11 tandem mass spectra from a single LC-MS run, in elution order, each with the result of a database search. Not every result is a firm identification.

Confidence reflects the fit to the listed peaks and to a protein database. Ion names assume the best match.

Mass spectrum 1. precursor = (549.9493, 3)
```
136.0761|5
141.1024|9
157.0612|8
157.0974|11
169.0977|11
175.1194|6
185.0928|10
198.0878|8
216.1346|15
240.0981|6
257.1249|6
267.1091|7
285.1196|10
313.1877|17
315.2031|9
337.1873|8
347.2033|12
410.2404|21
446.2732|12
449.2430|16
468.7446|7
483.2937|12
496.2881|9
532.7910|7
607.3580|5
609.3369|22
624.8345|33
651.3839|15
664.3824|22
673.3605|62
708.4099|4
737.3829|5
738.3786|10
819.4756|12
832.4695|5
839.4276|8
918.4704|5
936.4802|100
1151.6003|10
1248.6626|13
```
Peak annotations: 175.12 y1, 347.20 y3, 446.27 y4, 609.34 y5, 738.38 y6, 839.43 y7, 936.48 y8, 468.74 y8++, 532.79 y9++, 1151.60 y10, 1248.66 y11, 624.83 y11++, 673.36 y12++, 918.47 y8-H2O, 198.09 b3-H2O, 285.12 b4-H2O, 157.10 int(SP-CO), 185.09 int(SP), 216.13 int(SK), 313.19 int(PSK), 410.24 int(PPSK), 136.08 imm(Y)
What it could be:
  AGSSPPSKPTEYVTAR [high]
Backbone bonds with an ion: 11 of 15

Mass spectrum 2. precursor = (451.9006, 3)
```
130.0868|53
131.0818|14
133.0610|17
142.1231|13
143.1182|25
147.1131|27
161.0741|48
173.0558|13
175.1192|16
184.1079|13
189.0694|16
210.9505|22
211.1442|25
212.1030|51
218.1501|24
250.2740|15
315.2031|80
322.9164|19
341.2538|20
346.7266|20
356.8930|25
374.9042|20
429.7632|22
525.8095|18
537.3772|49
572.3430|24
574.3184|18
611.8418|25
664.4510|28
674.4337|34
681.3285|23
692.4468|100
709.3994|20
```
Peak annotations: no ion series assigned
What it could be: no reliable match

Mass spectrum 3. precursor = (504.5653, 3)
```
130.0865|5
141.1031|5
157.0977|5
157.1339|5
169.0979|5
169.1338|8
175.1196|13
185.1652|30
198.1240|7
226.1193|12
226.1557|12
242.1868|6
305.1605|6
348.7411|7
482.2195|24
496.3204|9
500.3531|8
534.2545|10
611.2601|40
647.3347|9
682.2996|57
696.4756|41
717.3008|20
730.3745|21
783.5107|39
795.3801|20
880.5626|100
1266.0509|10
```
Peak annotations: no ion series assigned
What it could be: not identified

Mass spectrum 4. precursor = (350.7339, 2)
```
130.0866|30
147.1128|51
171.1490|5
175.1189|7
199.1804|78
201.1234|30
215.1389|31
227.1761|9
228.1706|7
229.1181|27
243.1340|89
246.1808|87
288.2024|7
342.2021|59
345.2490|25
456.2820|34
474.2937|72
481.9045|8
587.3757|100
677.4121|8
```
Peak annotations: no ion series assigned
What it could be: unidentified

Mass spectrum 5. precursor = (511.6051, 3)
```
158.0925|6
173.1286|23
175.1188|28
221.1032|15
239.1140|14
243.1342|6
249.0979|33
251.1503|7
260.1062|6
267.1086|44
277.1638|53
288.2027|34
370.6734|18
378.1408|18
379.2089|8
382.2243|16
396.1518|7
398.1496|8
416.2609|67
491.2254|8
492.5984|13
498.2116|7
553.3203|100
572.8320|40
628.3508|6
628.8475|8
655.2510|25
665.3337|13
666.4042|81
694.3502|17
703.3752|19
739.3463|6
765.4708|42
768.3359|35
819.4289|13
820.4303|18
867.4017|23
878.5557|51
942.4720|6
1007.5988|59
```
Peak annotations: no ion series assigned
What it could be: not identified

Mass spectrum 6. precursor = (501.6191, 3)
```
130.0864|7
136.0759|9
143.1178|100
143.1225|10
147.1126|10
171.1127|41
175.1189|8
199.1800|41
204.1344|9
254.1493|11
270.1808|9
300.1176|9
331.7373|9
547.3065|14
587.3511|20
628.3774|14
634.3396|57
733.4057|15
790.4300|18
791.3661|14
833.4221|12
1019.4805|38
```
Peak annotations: 147.11 y1, 204.13 y2, 547.31 y5, 634.34 y6, 733.41 y7, 790.43 y8, 171.11 b2, 130.09 y1-NH3, 143.12 a2, 270.18 int(VGI)
What it could be:
  AVGIVATTGVSTEIGK [fairly high]
Backbone bonds with an ion: 7 of 15

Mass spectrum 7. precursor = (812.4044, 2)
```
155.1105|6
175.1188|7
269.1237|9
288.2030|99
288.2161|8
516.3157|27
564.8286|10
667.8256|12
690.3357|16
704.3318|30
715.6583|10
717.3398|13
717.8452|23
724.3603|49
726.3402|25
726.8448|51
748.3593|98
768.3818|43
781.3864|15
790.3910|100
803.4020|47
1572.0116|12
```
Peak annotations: no ion series assigned
What it could be: no peptide assigned

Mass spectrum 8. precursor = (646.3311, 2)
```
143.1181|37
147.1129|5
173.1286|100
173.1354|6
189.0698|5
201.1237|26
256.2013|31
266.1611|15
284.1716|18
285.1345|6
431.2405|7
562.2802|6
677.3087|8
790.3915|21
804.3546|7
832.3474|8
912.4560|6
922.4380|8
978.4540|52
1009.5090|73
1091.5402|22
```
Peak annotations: no ion series assigned
What it could be: not identified

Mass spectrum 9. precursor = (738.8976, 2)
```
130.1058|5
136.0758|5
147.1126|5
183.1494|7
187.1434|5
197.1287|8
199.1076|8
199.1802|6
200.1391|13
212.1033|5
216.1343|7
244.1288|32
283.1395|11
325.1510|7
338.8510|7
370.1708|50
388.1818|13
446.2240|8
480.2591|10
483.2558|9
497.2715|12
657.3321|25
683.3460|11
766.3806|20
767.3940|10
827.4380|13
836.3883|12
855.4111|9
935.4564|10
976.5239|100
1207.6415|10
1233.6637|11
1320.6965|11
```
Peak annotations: no ion series assigned
What it could be: not identified

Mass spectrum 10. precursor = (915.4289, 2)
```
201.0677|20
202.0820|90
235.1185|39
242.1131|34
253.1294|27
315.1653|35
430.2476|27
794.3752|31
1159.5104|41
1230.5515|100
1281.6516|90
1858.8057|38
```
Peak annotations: 1159.51 y10, 1230.55 y11, 202.08 b2, 315.17 b3
What it could be:
  SNIWVAGDAAC(cam)FYDIK [fairly high]
Backbone bonds with an ion: 4 of 15

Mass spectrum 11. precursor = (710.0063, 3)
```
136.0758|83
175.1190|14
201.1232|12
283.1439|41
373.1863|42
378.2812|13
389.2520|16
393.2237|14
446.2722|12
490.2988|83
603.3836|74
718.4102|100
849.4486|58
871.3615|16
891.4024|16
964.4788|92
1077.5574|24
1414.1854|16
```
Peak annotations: 175.12 y1, 389.25 y3, 490.30 y4, 603.38 y5, 718.41 y6, 849.45 y7, 964.48 y8, 1077.56 y9, 871.36 b9-NH3, 373.19 int(PFQ), 136.08 imm(Y)
What it could be:
  GDGTNPFQAYLDMDLTLTR [fairly high]
Backbone bonds with an ion: 8 of 18

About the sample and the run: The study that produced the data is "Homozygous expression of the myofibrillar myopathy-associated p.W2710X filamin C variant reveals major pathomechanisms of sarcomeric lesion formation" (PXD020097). The analysed material came from Mus musculus. Sample details: material: soleus muscle fiber sarcoplasm, laser-microdissected; extract: tryptic digest. The proteins had been digested by trypsin. The experiment used Q Exactive as its mass spectrometer.